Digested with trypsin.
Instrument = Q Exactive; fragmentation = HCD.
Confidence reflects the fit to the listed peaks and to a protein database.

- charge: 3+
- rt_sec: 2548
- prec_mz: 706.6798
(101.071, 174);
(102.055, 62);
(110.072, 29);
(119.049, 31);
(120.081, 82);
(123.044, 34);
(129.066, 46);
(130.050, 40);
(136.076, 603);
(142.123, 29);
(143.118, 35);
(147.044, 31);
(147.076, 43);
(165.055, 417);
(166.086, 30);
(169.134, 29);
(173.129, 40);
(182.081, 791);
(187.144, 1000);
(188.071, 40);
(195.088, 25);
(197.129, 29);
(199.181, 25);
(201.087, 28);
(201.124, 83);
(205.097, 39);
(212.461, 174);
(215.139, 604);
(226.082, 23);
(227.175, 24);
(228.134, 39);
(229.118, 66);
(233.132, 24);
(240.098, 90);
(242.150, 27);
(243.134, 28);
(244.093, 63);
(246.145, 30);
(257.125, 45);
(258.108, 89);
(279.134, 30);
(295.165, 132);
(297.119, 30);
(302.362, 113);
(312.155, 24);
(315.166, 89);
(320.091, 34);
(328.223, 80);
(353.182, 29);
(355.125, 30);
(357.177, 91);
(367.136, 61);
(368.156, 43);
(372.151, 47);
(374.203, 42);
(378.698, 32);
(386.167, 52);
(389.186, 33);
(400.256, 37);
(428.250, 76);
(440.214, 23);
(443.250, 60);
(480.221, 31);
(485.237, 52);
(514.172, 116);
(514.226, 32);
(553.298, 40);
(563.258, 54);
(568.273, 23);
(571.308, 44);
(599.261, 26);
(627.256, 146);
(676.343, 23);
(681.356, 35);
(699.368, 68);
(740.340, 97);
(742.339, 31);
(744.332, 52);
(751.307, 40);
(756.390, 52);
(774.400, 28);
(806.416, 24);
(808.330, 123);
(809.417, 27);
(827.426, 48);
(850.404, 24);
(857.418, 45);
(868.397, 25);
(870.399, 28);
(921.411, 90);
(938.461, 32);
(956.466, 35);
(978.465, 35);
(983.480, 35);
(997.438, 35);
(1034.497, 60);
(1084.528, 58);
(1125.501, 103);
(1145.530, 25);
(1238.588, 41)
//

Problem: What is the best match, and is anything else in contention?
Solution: TILDQQGAEQLLGHGDM[+15.9949]LY
How sure: 98%

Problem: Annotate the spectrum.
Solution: 101.071: immonium Q | 102.055: immonium E | 110.072: immonium H | 129.066: GA internal | 136.076: immonium Y | 182.081: y1 | 187.144: a2 | 195.088: GH internal | 197.129: b2-H2O | 199.181: IL-CO internal | 201.087: AE internal | 201.124: LD-CO internal | 215.139: b2 | 227.175: IL internal | 229.118: LD internal | 240.098: EQ-H2O internal | 242.150: QL internal | 244.093: DQ internal | 257.125: QQ internal | 258.108: EQ internal | 295.165: y2 | 320.091: GDM[+15.9949] internal | 328.223: b3 | 357.177: LDQ internal | 367.136: GHGD internal | 372.151: DQQ internal | 386.167: QGAE internal | 443.250: b4 | 485.237: LDQQ internal | 553.298: b5-H2O | 571.308: b5 | 681.356: b6-H2O | 699.368: b6 | 744.332: y7-CH4SO | 751.307: y6 | 756.390: b7 | 808.330: y7 | 809.417: b8-H2O | 827.426: b8 | 857.418: y8-CH4SO | 921.411: y8 | 938.461: b9-H2O | 956.466: b9 | 1034.497: y9 | 1084.528: b10 | 1145.530: y10-NH3